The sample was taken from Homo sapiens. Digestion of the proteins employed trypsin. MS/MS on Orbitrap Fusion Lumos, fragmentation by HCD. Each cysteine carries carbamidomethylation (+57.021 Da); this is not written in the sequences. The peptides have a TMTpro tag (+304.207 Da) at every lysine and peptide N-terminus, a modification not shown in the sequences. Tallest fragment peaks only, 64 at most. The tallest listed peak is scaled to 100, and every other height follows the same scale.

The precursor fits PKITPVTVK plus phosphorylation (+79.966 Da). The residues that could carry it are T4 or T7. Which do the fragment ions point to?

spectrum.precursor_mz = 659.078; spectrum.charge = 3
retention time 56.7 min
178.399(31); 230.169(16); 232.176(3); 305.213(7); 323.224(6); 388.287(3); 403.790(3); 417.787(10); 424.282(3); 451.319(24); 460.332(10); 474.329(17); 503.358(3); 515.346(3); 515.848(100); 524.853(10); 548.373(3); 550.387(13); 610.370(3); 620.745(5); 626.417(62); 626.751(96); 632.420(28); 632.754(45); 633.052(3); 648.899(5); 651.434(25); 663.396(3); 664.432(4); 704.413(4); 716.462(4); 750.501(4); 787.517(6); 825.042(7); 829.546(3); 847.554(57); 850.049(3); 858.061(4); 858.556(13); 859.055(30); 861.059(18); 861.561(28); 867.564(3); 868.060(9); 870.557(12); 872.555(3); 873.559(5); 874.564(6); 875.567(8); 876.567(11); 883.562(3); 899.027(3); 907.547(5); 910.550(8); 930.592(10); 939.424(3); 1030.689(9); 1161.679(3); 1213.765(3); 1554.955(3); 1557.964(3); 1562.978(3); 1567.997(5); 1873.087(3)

Compatible with y(3) at 651.434, y(4) at 750.501 and y(5) at 847.554: T4. Not compatible: T7. The site turns out to be T4: PKIT[+79.9663]PVTVK.

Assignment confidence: almost certain, 99%
Annotated peaks: 305.213 tag ion; 417.787 b(2)++; 424.282 y(5)++; 451.319 y(1); 474.329 b(3)++; 515.848 b(4)-H3PO4++; 550.387 y(2); 626.417 precursor-H3PO4+++; 626.751 precursor-H3PO4+++ 13C; 651.434 y(3); 664.432 b(7)-H3PO4++; 704.413 b(7)-H2O++; 750.501 y(4); 829.546 y(5)-H2O; 847.554 y(5); 930.592 y(6)-H3PO4; 1030.689 b(4)-H3PO4